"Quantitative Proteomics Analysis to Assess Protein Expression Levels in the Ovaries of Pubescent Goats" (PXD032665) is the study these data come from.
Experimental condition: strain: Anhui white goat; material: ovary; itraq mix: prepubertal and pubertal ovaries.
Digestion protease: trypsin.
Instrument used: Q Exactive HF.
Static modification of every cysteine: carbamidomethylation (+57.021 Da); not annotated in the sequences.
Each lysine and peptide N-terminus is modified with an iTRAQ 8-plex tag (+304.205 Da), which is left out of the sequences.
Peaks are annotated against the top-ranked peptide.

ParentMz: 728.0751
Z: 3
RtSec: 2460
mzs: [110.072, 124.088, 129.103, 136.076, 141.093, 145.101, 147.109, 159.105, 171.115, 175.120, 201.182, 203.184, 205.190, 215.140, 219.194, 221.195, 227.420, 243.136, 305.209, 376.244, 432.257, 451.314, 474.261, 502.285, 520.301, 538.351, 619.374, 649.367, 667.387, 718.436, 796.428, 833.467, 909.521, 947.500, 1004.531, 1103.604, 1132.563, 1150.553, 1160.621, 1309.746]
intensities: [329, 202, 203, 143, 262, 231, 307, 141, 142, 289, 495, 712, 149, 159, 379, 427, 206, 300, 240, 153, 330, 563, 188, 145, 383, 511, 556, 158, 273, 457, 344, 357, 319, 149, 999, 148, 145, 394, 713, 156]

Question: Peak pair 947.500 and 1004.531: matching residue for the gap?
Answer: Difference 57.031, in line with glycine (G) (residue mass 57.021).

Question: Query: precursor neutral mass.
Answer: The calculation (m/z − 1.00728) × 3 returns 2181.203 Da.

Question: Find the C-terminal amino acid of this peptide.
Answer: Lysine, K.

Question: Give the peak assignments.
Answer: 451.314 = y1 +K, 538.351 = y2 +S, 667.387 = y3 +E, 796.428 = y4 +E, 909.521 = y5 +I, 520.301 = b2 +SQ, 619.374 = b3 +V, 718.436 = b4 +V, 833.467 = b5 +D, 947.500 = b7 +GG, 1004.531 = b8 +G, 1103.604 = b9 +V, 1160.621 = b10 +G, 502.285 = b2-H2O, 215.140 = int. IE-CO, 243.136 = int. IE

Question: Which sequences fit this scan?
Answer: SQVVDGGGVGIIEESK (confidence 99%)

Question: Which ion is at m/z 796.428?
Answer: At m/z 796.428: y4, corresponding to the last 4 residues (EESK), charge 1+.